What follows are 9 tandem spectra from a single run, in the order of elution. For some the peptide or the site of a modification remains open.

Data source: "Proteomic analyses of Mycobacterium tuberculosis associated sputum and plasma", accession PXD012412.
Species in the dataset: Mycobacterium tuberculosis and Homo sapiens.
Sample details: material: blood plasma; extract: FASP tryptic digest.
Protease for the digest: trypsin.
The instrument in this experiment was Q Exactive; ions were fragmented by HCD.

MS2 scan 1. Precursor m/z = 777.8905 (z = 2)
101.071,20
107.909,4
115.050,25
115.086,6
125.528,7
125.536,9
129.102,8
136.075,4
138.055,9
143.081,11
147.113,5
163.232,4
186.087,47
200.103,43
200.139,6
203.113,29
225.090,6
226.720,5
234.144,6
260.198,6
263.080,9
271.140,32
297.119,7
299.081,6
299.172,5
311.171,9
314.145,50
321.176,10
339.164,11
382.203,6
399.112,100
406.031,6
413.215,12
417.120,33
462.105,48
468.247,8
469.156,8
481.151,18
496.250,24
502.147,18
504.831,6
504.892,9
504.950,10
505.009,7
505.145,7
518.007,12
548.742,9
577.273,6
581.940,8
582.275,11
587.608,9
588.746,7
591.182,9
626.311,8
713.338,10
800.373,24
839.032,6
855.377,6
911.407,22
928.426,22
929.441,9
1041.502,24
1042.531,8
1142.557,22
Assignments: [(147.113, "y1"), (234.144, "y2"), (321.176, "y3"), (468.247, "y4"), (626.311, "y6"), (713.338, "y7"), (800.373, "y8"), (928.426, "y9"), (1041.502, "y10"), (1142.557, "y11"), (115.050, "b1"), (186.087, "b2"), (314.145, "b3"), (413.215, "b4"), (129.102, "y1-H2O"), (911.407, "y9-NH3"), (297.119, "b3-NH3"), (496.250, "b5-H2O"), (299.172, "internal AQV"), (101.071, "Imm-Q")]
Best hit: [Carbamyl]-AAQVTIQSSGTFSSK (high)
Intensity explained: 38%
Order taken from the database: G10-T11

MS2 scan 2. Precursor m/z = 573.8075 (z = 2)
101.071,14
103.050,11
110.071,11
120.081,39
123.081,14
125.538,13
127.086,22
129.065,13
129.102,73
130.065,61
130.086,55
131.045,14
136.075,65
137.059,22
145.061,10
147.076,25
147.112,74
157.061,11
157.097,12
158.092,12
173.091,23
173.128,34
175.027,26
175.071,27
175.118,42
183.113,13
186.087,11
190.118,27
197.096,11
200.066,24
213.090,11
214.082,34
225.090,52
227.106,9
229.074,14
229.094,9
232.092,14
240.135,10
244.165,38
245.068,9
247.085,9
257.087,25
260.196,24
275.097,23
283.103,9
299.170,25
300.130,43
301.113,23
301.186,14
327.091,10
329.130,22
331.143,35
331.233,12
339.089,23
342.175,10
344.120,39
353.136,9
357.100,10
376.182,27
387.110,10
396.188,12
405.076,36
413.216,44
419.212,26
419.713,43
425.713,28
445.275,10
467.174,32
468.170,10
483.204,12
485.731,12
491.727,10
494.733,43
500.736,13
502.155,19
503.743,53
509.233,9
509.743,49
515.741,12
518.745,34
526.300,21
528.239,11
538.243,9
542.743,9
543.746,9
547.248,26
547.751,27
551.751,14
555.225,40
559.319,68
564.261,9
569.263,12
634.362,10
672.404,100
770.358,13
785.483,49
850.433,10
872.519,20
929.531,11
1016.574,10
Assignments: [(147.112, "y1"), (260.196, "y2"), (331.233, "y3"), (445.275, "y4"), (559.319, "y5"), (672.404, "y6"), (785.483, "y7"), (872.519, "y8"), (929.531, "y9"), (1016.574, "y10"), (131.045, "b1"), (275.097, "b3"), (129.102, "y1-H2O"), (130.086, "y1-NH3"), (200.066, "b2-H2O"), (257.087, "b3-H2O"), (344.120, "b4-H2O"), (103.050, "a1"), (214.082, "internal SGS-H2O"), (232.092, "internal SGS"), (299.170, "internal NAI"), (300.130, "internal NNA"), (342.175, "internal LNN"), (413.216, "internal LNNA")]
Best hit: [Carbamyl]-SSGSLLNNAIK (high)
Intensity explained: 34%
Order taken from the database: none

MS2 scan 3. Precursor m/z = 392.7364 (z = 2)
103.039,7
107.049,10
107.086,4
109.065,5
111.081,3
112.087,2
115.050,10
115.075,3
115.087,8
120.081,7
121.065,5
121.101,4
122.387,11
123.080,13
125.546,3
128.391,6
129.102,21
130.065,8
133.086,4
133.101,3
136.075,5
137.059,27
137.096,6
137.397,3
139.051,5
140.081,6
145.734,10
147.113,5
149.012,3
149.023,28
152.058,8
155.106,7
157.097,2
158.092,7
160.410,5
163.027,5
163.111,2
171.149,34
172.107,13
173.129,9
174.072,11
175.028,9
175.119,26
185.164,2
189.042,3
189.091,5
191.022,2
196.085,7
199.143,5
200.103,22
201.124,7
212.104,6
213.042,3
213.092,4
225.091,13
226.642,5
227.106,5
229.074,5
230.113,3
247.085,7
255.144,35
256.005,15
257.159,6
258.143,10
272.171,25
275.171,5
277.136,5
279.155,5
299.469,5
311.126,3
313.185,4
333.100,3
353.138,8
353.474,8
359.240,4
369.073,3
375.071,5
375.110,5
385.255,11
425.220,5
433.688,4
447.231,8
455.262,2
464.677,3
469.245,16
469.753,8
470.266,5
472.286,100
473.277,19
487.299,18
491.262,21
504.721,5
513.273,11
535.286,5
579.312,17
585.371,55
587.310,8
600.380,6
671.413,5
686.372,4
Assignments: [(175.119, "y1"), (272.171, "y2"), (385.255, "y3"), (472.286, "y4"), (585.371, "y5"), (200.103, "b2"), (313.185, "b3"), (158.092, "y1-NH3"), (255.144, "y2-NH3"), (455.262, "y4-NH3"), (172.107, "a2"), (112.087, "Imm-R-NH3")]
Best hit: [Carbamyl]-GVISIPR (high)
Intensity explained: 32%
Order taken from the database: G1-V2

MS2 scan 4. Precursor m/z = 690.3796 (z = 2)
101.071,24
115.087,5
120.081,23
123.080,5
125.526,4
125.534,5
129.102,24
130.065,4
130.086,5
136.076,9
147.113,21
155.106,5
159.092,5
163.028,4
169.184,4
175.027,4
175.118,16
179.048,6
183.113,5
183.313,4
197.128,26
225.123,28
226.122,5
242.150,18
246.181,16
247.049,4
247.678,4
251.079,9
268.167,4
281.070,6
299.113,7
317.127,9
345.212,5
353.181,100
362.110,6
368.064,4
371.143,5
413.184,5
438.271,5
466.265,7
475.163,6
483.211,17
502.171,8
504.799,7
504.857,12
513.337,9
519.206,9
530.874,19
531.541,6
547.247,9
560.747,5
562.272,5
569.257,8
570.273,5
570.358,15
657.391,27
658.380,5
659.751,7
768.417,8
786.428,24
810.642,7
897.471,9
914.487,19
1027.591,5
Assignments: none made
Best hit: unidentified

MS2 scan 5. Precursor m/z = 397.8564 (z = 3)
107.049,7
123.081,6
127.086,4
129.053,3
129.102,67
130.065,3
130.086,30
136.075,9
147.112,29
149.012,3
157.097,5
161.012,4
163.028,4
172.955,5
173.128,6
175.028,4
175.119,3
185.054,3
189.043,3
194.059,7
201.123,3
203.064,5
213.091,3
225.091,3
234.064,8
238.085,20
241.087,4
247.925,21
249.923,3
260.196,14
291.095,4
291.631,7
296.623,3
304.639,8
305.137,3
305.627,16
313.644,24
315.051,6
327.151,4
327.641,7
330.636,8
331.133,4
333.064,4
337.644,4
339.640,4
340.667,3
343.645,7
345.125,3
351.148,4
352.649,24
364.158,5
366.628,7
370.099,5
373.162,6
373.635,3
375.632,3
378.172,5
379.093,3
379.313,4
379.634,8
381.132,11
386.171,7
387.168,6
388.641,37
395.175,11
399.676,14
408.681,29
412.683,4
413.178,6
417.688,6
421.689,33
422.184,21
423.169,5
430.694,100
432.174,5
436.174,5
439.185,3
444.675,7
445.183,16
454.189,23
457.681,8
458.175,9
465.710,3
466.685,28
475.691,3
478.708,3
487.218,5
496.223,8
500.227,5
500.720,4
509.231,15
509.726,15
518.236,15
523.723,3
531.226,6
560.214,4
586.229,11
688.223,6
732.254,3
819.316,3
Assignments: none made
Best hit: not identified

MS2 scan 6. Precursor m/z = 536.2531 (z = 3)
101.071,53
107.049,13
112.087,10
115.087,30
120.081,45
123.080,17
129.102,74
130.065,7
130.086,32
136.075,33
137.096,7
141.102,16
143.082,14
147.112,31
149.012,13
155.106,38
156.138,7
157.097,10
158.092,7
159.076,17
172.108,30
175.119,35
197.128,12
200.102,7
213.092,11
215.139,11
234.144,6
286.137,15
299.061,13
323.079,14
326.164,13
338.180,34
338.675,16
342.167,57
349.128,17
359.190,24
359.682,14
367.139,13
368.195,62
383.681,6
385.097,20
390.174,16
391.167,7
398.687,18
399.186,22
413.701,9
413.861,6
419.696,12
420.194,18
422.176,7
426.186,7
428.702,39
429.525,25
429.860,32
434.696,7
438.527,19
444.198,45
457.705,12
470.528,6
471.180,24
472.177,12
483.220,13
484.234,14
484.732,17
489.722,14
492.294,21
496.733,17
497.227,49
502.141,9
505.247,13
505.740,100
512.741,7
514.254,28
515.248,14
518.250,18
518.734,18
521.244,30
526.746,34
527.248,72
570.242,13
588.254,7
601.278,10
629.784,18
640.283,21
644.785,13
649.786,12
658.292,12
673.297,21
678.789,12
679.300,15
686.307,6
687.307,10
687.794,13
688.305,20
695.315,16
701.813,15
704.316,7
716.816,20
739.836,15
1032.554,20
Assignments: [(147.112, "y1"), (658.292, "y6"), (601.278, "y10²⁺"), (739.836, "y12²⁺"), (338.675, "b5²⁺"), (129.102, "y1-H2O"), (130.086, "y1-NH3"), (640.283, "y6-H2O"), (649.786, "y11-NH3²⁺"), (112.087, "Imm-R-NH3"), (136.075, "Imm-Y")]
Best hit: KYNNRC[Carbamidomethyl]LDGQ[Ammonia-loss]PMK (very low)

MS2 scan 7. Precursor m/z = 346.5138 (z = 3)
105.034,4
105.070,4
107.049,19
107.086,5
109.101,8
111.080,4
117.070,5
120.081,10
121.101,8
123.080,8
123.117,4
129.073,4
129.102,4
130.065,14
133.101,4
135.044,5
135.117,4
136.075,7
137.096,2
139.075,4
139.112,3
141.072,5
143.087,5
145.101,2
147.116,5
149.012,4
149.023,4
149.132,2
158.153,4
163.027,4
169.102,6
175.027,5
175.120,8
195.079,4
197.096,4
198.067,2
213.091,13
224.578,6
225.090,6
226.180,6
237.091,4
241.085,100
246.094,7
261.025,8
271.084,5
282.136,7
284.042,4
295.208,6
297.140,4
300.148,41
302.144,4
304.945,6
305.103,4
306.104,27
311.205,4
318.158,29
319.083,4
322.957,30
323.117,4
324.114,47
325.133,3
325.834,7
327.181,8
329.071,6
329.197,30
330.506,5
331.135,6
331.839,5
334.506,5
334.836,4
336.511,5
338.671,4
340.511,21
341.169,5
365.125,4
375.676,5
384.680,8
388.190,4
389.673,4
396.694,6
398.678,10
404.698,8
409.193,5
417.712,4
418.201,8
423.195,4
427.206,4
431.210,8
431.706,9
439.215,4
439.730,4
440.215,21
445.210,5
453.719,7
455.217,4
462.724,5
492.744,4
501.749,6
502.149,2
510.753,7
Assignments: none made
Best hit: no reliable match

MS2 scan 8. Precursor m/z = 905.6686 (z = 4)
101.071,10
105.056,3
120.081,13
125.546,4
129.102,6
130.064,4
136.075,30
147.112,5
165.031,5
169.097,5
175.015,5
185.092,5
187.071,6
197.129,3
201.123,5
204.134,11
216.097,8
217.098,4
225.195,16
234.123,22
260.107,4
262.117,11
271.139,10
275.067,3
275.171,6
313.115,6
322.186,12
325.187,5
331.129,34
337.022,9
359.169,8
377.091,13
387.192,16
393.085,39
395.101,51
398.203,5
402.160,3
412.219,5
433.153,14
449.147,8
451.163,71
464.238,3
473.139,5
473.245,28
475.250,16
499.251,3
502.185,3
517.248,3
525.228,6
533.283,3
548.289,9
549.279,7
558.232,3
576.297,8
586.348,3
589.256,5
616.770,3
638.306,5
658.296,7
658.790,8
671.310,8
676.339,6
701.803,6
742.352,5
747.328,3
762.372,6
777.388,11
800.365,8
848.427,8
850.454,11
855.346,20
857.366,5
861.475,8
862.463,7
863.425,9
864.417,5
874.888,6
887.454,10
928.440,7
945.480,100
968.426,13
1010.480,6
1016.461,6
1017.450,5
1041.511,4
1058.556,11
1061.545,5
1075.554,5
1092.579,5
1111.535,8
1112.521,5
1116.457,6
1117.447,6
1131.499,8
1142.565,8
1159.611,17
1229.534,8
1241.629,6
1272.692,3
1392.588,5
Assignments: none made
Best hit: none found

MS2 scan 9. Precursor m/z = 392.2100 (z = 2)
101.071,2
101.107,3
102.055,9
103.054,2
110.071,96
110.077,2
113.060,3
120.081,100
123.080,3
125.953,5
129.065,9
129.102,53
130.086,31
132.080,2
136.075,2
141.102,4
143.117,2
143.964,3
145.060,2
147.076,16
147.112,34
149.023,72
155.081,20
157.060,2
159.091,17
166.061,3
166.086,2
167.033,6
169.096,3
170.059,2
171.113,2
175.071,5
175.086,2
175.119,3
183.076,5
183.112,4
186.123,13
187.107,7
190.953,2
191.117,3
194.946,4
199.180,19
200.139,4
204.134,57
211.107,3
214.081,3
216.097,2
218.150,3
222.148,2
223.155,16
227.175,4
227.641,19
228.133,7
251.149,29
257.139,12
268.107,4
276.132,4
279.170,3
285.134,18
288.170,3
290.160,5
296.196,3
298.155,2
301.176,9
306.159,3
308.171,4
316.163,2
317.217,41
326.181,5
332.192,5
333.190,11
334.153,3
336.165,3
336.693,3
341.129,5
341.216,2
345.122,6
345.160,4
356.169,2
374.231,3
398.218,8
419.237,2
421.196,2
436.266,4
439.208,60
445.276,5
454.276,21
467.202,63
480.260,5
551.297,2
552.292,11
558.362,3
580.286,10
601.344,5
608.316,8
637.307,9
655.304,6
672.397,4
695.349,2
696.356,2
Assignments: [(147.112, "y1"), (204.134, "y2"), (317.217, "y3"), (445.276, "y4"), (145.060, "b1"), (467.202, "b4"), (580.286, "b5"), (637.307, "b6"), (129.102, "y1-H2O"), (130.086, "y1-NH3"), (186.123, "y2-H2O"), (187.107, "y2-NH3"), (101.071, "Imm-Q"), (101.107, "Imm-K"), (110.071, "Imm-H")]
Best hit: [Carbamyl]-THGQIGK (high)
Intensity explained: 38%
Order taken from the database: H2-G3